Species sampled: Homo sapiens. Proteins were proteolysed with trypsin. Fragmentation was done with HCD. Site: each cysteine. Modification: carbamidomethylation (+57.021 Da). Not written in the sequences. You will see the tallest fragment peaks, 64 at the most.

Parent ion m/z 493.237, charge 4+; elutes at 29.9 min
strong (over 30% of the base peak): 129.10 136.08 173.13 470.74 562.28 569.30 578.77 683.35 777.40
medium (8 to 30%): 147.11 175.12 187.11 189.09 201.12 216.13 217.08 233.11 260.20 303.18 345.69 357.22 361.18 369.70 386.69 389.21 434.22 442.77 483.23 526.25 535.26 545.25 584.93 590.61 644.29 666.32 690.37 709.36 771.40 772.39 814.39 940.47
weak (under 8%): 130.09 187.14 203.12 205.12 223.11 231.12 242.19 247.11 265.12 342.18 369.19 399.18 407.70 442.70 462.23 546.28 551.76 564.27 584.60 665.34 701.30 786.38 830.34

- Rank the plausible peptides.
  SIRPDNMSEYSKQMQR
Confidence in the match: almost certain, 99%

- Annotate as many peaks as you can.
  Imm-Y 136.08; a(2) 173.13; y(1) 175.12; internal SE-CO 189.09; b(2) 201.12; internal SK 216.13; internal SE 217.08; y(2) 303.18; b(6)++ 342.18; y(5)++ 345.69; b(3) 357.22; internal RPD 369.19; y(6)++ 389.21; b(7)-NH3++ 399.18; b(7)++ 407.70; y(3) 434.22; b(8)-NH3++ 442.70; y(7)-NH3++ 462.23; y(7)++ 470.74; internal RPDN 483.23; y(8)-H2O++ 526.25; y(8)++ 535.26; y(4)-NH3 545.25; y(4) 562.28; b(5) 569.30; y(9)++ 578.77; y(14)+++ 590.61; y(10)++ 644.29; b(6)-H2O 665.34; b(6)-NH3 666.32; b(6) 683.35; y(5) 690.37; y(6) 777.40; b(7) 814.39; y(7) 940.47